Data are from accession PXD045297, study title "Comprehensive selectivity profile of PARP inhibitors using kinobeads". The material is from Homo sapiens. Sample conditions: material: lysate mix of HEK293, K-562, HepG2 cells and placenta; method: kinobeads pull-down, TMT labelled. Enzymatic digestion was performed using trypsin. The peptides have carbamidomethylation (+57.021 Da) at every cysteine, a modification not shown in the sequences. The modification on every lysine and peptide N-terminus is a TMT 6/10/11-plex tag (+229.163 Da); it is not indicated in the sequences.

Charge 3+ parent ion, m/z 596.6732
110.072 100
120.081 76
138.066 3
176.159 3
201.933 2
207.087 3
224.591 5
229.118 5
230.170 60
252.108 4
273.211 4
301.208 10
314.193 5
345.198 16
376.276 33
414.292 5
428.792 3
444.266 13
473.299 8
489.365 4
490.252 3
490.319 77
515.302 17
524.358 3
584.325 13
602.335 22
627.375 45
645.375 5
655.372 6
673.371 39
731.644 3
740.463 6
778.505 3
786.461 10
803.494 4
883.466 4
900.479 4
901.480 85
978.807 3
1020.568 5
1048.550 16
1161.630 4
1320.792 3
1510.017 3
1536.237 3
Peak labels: 376.276 -> y_1; 490.319 -> y_2; 627.375 -> y_3; 314.193 -> y_3++; 740.463 -> y_4; 345.198 -> b_1; 444.266 -> b_2; 515.302 -> b_3; 602.335 -> b_4; 673.371 -> b_5; 786.461 -> b_6; 901.480 -> b_7; 1048.550 -> b_8; 1161.630 -> b_9; 584.325 -> b_4-H2O; 883.466 -> b_7-H2O; 645.375 -> a_5; 229.118 -> internal LD; 252.108 -> internal HN; 110.072 -> Imm-H; 120.081 -> Imm-F; 230.170 -> tag ion
Interpretation: DVASALDFLHNK 99%
Calculated mass: 1786.9983 Da
Error: -0.3 ppm
Bonds covered: 11 of 11
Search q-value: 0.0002
Organism: Homo sapiens
Observed mass: 1786.998 Da
Peptide ends: one end was not made by the enzyme